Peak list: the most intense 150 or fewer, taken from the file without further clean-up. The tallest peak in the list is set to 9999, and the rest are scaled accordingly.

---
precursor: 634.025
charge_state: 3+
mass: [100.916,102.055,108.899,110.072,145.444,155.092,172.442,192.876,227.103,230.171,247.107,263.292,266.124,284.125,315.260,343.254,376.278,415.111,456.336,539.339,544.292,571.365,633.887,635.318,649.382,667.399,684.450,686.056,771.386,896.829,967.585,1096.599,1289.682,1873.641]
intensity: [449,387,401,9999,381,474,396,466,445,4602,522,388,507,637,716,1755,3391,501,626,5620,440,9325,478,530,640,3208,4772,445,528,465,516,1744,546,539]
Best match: [+229.1629]-ILDLPEGEHQYK[+229.1629] (confidence 0.99)
Mods: a TMT 6/10/11-plex tag on the N-terminus and a TMT 6/10/11-plex tag on K12; Chemical formula: C81[13C]8H140N18[15N]2O25; Theoretical neutral mass: 1899.0508 Da; Share of listed intensity explained: 86%; Bonds covered: 9 of 11; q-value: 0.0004; Peptide ends: one end was not made by the enzyme; Order not fixed by the main ion series: P5-G7
Annotation: 376.278 y1, 539.339 y2, 667.399 y3, 343.254 b1, 456.336 b2, 571.365 b3, 684.450 b4, 967.585 b7, 1096.599 b8, 649.382 y3-H2O, 315.260 a1, 227.103 internal PE, 266.124 internal HQ, 284.125 internal PEG, 102.055 imm. E, 110.072 imm. H, 230.171 tag ion

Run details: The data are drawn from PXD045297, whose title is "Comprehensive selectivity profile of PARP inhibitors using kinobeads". The origin of the sample is Homo sapiens. Recorded for this sample: material: lysate mix of HEK293, K-562, HepG2 cells and placenta; method: kinobeads pull-down, TMT labelled. Protein digestion was performed with trypsin.